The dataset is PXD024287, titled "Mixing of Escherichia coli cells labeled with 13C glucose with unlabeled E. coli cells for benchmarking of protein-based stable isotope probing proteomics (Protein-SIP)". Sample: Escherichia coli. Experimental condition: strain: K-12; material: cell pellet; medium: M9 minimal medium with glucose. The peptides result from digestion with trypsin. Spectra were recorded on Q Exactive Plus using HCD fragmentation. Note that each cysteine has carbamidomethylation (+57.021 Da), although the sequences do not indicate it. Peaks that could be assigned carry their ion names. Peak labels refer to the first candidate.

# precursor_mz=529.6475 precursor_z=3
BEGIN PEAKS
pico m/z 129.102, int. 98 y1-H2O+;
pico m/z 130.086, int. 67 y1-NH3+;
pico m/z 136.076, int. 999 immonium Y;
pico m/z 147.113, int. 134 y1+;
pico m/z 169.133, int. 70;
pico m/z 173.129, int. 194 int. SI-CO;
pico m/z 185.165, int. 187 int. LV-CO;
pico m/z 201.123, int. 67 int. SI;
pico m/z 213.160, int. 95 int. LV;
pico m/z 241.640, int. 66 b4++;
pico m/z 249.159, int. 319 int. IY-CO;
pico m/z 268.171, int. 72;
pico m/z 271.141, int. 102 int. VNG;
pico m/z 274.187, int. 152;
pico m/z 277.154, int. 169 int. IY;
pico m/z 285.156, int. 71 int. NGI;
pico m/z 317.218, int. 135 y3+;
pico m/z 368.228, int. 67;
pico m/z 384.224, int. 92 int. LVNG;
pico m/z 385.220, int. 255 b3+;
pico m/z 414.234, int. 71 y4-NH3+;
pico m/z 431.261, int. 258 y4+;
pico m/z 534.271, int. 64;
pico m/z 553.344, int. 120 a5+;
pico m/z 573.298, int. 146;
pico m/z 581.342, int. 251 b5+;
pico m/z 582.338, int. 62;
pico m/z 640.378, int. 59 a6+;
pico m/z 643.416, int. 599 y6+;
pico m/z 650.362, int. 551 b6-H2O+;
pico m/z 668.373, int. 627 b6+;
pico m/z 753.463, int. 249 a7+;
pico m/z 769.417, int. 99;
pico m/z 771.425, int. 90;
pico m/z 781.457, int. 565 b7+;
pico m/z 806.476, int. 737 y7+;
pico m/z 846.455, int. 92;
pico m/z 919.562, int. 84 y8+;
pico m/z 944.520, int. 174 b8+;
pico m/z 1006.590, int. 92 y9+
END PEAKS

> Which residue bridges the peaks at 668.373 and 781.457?
The step is 113.084; leucine or isoleucine (L/I) has residue mass 113.084 and matches it.

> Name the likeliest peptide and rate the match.
* ERVPVSIYLVNGIK: 0.99

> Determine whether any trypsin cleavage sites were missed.
1 skipped, after R2.

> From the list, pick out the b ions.
b3, b4, b5, b6, b7 and b8.

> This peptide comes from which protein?
RNA-binding protein Hfq (hfq, P0A6X5), residues 18 to 31.